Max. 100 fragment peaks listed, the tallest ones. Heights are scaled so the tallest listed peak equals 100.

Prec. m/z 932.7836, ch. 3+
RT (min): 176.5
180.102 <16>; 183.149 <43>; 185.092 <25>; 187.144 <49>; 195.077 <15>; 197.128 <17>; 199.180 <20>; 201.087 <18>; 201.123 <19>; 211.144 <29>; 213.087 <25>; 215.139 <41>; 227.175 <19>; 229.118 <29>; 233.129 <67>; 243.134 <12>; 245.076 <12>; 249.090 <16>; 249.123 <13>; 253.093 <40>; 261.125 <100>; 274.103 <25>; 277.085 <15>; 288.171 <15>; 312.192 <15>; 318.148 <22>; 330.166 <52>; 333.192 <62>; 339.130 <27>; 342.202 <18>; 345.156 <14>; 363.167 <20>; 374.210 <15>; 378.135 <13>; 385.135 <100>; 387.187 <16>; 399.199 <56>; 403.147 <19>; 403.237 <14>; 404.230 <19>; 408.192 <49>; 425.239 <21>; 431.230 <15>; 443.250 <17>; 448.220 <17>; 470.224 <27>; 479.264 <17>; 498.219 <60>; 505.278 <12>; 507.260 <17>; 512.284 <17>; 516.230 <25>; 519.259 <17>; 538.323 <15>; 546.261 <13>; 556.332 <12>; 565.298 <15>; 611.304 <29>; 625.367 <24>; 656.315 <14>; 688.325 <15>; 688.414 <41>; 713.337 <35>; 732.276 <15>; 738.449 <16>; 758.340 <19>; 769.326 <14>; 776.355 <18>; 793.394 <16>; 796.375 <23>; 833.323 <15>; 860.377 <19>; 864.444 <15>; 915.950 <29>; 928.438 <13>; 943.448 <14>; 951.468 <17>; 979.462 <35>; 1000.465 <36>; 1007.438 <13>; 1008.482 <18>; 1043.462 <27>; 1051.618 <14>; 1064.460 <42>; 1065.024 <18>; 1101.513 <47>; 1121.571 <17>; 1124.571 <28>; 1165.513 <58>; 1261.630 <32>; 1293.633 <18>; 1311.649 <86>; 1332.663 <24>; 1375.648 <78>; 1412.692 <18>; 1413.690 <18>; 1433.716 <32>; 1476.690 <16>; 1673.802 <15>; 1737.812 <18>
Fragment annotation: 333.192: y2, 448.220: y3, 519.259: y4, 656.315: y5, 713.337: y6, 860.377: y7, 1007.438: y8, 1064.460: y9, 1165.513: y10, 1375.648: y12, 688.325: y12^2, 1476.690: y13, 1737.812: y16, 403.147: b4, 516.230: b5, 776.355: b7, 796.375: y7-CH4SO, 943.448: y8-CH4SO, 1000.465: y9-CH4SO, 1101.513: y10-CH4SO, 1311.649: y12-CH4SO, 1412.692: y13-CH4SO, 1673.802: y16-CH4SO, 213.087: b2-H2O, 385.135: b4-H2O, 498.219: b5-H2O, 611.304: b6-H2O, 758.340: b7-H2O, 928.438: b9-H2O, 274.103: internal TGD, 312.192: internal TPL, 318.148: internal M(ox)LG, 342.202: internal DLI, 363.167: internal GGFT, 374.210: internal LIM(ox), 387.187: internal TGDL, 431.230: internal IM(ox)LG, 1413.690: y13-CH4SO M+1
Best candidate: ETGDLIM(ox)LGIGGFTPLTGFM(ox)GHADWK, 0.99
PTMs: oxidation on M7 and oxidation on M20
Chemical formula: C126H190N30O38S2
Monoisotopic mass: 2795.3299 Da
Error: -0.3 ppm
Explained intensity: 42%
From protein: Sulfate adenylyltransferase (sat, Q8KE30)
Taxon: Chlorobaculum tepidum

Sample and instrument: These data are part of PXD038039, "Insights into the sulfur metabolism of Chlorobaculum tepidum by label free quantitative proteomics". Organism: Chlorobaculum tepidum TLS. Sample conditions: material: whole cell lysate; time: 20 hours post incubation. Proteolysis was carried out with trypsin. Fragmentation used: HCD.